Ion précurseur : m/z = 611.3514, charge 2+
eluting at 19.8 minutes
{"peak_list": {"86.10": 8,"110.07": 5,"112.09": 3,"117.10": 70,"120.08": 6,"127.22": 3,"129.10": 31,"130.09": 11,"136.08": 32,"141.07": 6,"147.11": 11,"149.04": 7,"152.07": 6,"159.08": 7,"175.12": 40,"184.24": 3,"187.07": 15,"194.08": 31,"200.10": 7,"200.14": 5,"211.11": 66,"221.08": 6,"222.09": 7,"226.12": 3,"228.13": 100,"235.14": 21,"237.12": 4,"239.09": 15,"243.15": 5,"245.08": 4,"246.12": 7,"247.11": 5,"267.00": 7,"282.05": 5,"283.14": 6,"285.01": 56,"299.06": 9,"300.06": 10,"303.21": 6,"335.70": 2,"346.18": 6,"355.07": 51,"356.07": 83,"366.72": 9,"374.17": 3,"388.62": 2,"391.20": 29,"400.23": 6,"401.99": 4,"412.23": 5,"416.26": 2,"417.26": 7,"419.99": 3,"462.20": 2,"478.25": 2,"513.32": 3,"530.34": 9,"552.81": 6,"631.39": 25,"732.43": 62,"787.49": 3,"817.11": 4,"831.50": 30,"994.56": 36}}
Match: VQYVTTINKR
Match confidence: almost certain
PTMs: none
Molecular formula: C54H92N16O16
Share of listed intensity explained: 47%
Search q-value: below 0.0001
Fragment assignments: 86.10 = immonium L/I; 112.09 = immonium R-17; 136.08 = immonium Y; 175.12 = y1; 200.14 = a2; 211.11 = b2-17; 228.13 = b2; 243.15 = int. NK; 303.21 = y2; 366.72 = y6^2+; 374.17 = b3-17; 391.20 = b3; 400.23 = y3-17; 416.26 = y7^2+; 417.26 = y3; 513.32 = y4-17; 530.34 = y4; 552.81 = y9-18^2+; 631.39 = y5; 732.43 = y6; 831.50 = y7; 994.56 = y8

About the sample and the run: Sample from Priestia megaterium NBRC 15308 = ATCC 14581. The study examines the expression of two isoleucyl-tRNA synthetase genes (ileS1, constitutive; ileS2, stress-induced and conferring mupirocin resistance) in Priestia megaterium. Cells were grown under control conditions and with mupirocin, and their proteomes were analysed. Sample details: strain: NBRC 15308 (ATCC 14581). Digestion enzyme: trypsin. The experiment used Q Exactive as its mass spectrometer.